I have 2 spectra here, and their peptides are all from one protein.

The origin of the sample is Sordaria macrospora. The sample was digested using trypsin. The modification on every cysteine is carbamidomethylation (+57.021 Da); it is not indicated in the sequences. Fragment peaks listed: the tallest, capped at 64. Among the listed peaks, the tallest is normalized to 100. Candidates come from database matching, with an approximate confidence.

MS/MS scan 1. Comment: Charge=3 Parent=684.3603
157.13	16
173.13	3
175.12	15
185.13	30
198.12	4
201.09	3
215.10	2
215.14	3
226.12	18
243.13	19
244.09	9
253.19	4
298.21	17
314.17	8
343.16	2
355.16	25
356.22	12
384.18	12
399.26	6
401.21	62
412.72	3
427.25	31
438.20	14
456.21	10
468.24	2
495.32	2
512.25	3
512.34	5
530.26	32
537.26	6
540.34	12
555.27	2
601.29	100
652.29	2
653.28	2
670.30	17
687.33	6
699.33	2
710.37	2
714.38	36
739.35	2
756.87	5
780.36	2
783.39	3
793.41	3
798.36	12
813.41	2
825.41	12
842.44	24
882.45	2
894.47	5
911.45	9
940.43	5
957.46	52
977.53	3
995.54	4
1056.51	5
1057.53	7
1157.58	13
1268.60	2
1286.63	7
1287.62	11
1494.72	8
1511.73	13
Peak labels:
y5: 601.29
y3: 401.21
y8: 957.46
y6: 714.38
y4: 530.26
b4: 427.25
b2: 185.13
internal PQE: 355.16
y7: 842.44
internal LE: 243.13
internal PQ: 226.12
internal PQETVD: 670.30
b3: 298.21
y1: 175.12
y13: 1511.73
y10: 1157.58
b5: 540.34
y7-NH3: 825.41
internal ILE: 356.22
y3-NH3: 384.18
internal PQET: 456.21
internal DQ: 244.09
y13-NH3: 1494.72
internal LAE: 314.17
y11: 1286.63
a4: 399.26
y8-NH3: 940.43
a5: 512.34
b9: 995.54
internal PQ-CO: 198.12
internal LE-CO: 215.14
y4-H2O: 512.25
b9-H2O: 977.53
y7-H2O++: 412.72
internal AE: 201.09
y11-H2O: 1268.60
internal VD: 215.10
internal ELPQ: 468.24
internal VDQ: 343.16
y12-NH3++: 699.33
Peptide matches:
1. AILELPQETVDQLAEPER (99%)

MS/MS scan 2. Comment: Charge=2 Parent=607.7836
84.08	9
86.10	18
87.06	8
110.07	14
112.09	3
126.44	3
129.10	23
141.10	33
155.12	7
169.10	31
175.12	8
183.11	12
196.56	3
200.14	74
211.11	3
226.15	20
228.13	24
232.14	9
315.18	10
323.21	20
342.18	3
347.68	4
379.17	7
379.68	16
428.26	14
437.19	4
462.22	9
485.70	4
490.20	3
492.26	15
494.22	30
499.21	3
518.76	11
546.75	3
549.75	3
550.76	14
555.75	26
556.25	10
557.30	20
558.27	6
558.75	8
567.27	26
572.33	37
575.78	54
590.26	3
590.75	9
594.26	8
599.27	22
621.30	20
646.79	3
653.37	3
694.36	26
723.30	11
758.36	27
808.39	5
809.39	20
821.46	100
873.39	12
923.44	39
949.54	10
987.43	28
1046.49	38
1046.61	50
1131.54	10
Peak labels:
a2: 200.14
p-CH4SO++: 575.78
y8-CH4SO: 923.44
y8++: 494.22
y8: 987.43
y6: 758.36
y6-CH4SO: 694.36
b2: 228.13
p-NH3++: 599.27
y5: 621.30
y5-CH4SO: 557.30
y7-CH4SO: 809.39
imm. L/I: 86.10
y6++: 379.68
y4: 492.26
y9++: 550.76
imm. H: 110.07
y7: 873.39
b6: 723.30
y9-CH4SO++: 518.76
y3-CH4SO: 315.18
y8-CH4SO++: 462.22
y2: 232.14
y1: 175.12
b5: 594.26
a1: 87.06
y3: 379.17
y7++: 437.19
y6-CH4SO++: 347.68
y8-NH3++: 485.70
imm. R-NH3: 112.09
b2-NH3: 211.11
b3: 342.18
Peptide matches:
1. NLNDHEIM(ox)GR (99%)
Likely also present: APPKPAPQPGVR (2+, m/z 607.85): b2 169.10, y4 428.26, y6 653.37, y8 821.46, y10 1046.61

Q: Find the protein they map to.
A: RRM domain-containing protein (SMACR_04589, A0A8S9A271).

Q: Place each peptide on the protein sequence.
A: NLNDHEIMGR (68-77), AILELPQETVDQLAEPER (287-304).

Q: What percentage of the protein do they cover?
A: 28 of 321 residues (9%).